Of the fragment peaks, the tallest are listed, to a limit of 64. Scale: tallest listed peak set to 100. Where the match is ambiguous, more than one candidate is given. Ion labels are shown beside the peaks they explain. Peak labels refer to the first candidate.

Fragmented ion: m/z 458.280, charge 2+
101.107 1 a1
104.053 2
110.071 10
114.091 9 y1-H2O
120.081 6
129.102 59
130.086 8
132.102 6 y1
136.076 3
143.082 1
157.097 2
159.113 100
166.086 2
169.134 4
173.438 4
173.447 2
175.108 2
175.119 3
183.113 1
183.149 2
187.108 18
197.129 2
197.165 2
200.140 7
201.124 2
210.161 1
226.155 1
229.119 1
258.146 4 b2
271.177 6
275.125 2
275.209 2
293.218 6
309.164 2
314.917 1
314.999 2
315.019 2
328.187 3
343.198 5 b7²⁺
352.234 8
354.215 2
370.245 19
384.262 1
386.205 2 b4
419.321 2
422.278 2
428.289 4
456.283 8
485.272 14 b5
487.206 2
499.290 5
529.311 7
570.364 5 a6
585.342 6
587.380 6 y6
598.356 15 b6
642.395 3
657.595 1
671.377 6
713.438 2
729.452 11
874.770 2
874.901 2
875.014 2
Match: KEAGVLSVL
Posterior probability: 90%
Formula: C41H74N10O13
Taxon: Homo sapiens
Precursor neutral mass: 914.545 Da
Order taken from the database: K1-E2

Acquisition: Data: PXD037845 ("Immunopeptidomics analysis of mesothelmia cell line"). Biological source: Homo sapiens. Cryomilled cells lysed in IGEPAL buffer; HLA-I complexes captured with W6/32 antibody, eluted with 10% acetic acid, RP-HPLC fractionated into 48 fractions concatenated to 10; nanoLC C18 Orbitrap Fusion DDA, HCD, no enzyme. Digestion: none; peptides measured without protease treatment. Recorded on Orbitrap Fusion.